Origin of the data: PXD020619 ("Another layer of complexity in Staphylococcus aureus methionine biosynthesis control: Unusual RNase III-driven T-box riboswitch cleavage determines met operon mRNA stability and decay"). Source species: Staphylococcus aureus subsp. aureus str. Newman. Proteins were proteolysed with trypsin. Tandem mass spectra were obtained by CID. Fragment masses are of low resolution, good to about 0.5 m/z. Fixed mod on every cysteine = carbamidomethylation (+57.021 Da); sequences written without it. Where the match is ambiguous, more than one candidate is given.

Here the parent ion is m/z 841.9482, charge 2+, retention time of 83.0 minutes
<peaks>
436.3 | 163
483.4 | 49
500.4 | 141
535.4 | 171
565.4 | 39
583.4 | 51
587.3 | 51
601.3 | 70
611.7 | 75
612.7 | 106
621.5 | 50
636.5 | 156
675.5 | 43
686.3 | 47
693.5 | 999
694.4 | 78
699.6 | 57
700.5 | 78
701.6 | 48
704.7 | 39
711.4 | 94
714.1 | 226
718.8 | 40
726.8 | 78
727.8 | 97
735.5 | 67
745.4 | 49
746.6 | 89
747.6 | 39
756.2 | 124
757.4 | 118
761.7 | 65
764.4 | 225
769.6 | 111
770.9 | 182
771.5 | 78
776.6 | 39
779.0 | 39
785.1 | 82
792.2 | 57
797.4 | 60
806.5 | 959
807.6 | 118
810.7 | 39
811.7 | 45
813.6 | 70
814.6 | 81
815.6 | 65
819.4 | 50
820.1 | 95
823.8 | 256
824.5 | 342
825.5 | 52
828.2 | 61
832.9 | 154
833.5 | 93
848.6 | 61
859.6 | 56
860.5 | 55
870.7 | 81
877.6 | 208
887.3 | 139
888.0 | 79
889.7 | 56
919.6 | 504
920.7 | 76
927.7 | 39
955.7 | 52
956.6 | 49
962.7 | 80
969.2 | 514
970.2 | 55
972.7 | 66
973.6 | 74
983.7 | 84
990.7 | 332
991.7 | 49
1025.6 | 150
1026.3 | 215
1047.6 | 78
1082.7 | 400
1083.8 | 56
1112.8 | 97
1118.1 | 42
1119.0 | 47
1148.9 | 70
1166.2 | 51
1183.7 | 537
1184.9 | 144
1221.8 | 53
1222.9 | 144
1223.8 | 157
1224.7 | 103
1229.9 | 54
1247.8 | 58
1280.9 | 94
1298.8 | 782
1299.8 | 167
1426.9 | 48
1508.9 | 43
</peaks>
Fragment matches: 693.5 y7, 806.5 y8, 1298.8 y12, 1183.7 y11, 919.6 y9, 1082.7 y10, 990.7 b9, 714.1 y13++, 764.4 b7, 877.6 b8, 535.4 y5, 1299.8 y12 isotope, 436.3 y4, 636.5 y6, 832.9 parent-H2O++, 1184.9 y11 isotope, 500.4 b5, 807.6 y8 isotope, 962.7 a9, 694.4 y7 isotope, 1047.6 b10, 920.7 y9 isotope, 973.6 b9-NH3, 1148.9 b11, 1247.8 b12, 859.6 b8-H2O, 1083.8 y10 isotope, 1229.9 b12-H2O, 583.4 b6-H2O, 483.4 b5-NH3, 991.7 b9 isotope, 1426.9 y13, 675.5 y7-H2O, 1508.9 b15
First choice: AANKDTYILGTVGGFR
Reliability: 99%
Modifications: none | Error: +1.8 ppm | Backbone bonds with an ion: 11 of 15 | Protein: 5-methyltetrahydrofolate-homocysteine methyltransferase (metH, A0A0H3KAS5) | Location: 93-108 | Taxon: Staphylococcus aureus | Neutral mass: 1681.882 Da